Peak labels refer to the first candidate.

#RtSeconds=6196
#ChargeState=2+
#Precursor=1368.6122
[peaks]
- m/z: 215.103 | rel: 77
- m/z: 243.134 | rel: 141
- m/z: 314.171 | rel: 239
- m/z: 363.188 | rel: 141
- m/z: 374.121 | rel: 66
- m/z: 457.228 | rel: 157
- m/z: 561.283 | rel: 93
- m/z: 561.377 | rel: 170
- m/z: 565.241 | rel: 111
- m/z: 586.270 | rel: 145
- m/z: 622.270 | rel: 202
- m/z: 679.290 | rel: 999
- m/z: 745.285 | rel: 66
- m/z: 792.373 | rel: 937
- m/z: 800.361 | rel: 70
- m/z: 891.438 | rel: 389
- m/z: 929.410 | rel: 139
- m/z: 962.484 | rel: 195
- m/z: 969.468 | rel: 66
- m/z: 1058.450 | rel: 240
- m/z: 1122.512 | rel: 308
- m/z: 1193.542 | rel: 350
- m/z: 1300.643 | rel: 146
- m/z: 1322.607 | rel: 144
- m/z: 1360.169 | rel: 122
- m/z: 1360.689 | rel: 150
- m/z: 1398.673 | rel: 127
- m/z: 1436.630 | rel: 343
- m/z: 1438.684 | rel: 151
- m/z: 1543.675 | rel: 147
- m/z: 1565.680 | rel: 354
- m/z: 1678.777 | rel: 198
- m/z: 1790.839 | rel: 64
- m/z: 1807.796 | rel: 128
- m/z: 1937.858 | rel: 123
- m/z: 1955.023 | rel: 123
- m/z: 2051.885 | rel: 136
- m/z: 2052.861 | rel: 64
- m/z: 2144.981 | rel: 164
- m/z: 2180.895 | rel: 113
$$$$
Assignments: 215.103 (b2) | 243.134 (internal-LE) | 314.171 (b3) | 363.188 (y3) | 374.121 (internal-EED) | 457.228 (internal-DVLE) | 565.241 (y5) | 622.270 (y6) | 679.290 (y7) | 792.373 (y8) | 800.361 (b7) | 891.438 (y9) | 929.410 (b8) | 962.484 (y10) | 1058.450 (b9) | 1122.512 (y11) | 1193.542 (y12) | 1322.607 (y13) | 1436.630 (y14) | 1543.675 (b13) | 1565.680 (y15) | 1678.777 (y16) | 1807.796 (y17) | 2051.885 (y19) | 2180.895 (y20)
Best match: VDVLEEDEELENEAC(+57.02)AVLGGSDSEK
Assignment confidence: 99%
PTMs: carbamidomethylation on C15; Molecular formula: C111H178N28O50S; Calculated mass: 2735.1967 Da; Error: +4.8 ppm; Organism: Homo sapiens; Precursor neutral mass: 2735.210 Da; Residues the ladder does not order: V1-D2, L4-E5, S21-D22, S23-K25

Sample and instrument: The sample is from Homo sapiens. Sample conditions: strain: NB4; material: cells; medium: RPMI-1640; method: label-free nanoLC-MS/MS, Q Exactive, Top10 HCD. Note that fragmentation was by HCD.